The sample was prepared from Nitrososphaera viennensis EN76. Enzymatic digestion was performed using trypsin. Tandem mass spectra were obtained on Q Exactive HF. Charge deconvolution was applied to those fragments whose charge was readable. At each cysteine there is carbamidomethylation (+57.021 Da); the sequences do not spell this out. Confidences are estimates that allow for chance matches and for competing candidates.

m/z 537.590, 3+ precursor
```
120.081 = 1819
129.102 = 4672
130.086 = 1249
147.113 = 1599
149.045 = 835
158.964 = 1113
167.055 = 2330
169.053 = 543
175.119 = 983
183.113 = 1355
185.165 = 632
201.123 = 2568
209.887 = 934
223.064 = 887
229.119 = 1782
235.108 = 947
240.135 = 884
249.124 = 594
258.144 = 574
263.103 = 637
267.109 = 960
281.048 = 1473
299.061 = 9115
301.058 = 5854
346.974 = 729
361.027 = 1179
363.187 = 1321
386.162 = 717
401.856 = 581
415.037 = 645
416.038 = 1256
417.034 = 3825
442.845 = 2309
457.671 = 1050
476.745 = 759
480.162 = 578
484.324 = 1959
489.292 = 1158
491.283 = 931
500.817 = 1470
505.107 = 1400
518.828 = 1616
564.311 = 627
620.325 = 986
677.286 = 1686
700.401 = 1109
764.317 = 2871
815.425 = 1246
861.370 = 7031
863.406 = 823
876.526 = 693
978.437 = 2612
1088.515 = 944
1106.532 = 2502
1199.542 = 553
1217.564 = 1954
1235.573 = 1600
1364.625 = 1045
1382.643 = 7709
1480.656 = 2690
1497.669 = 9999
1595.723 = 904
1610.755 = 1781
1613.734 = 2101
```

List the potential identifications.
LDFEKNDEEKSEK
Estimated probability: 98%

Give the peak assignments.
120.081: Imm-F, 129.102: y1-H2O, 130.086: y1-NH3, 147.113: y1, 201.123: a2, 229.119: b2, 258.144: y2-H2O, 363.187: y3, 491.283: y4, 620.325: y5, 978.437: y8, 1088.515: y9-H2O, 1106.532: y9, 1217.564: y10-H2O, 1235.573: y10, 1364.625: y11-H2O, 1382.643: y11, 1480.656: y12-NH3, 1497.669: y12, 1610.755: parent